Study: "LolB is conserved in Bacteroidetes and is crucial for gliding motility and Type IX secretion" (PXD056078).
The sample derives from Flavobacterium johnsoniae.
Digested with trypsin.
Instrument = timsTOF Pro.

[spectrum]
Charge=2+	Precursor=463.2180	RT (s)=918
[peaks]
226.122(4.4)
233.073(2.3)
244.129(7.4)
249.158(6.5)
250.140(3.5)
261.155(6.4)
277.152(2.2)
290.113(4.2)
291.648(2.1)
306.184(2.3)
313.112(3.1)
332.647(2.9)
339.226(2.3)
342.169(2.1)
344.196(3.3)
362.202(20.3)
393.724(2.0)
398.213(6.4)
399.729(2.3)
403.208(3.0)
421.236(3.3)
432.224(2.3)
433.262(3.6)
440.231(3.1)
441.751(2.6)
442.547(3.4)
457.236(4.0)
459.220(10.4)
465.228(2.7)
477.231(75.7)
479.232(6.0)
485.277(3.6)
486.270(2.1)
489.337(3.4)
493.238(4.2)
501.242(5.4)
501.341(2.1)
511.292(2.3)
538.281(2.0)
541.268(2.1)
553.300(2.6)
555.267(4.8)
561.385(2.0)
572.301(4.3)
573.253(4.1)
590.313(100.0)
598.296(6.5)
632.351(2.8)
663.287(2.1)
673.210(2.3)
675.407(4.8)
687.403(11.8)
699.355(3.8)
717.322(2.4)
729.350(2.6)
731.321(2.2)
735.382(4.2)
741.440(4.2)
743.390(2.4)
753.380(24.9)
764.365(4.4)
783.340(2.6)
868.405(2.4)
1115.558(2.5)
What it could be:
* GDYLDTNK 0.99
Calculated mass: 924.4189 Da
Mass error: +2.8 ppm
Matched intensity: 60%
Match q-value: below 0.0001
Peak assignments: y2-NH3 = 244.129 | internal YL-CO = 249.158 | y2 = 261.155 | internal YL = 277.152 | y3-H2O = 344.196 | y3 = 362.202 | y4-H2O = 459.220 | y4 = 477.231 | y5-H2O = 572.301 | y5 = 590.313 | y6 = 753.380 | y7 = 868.405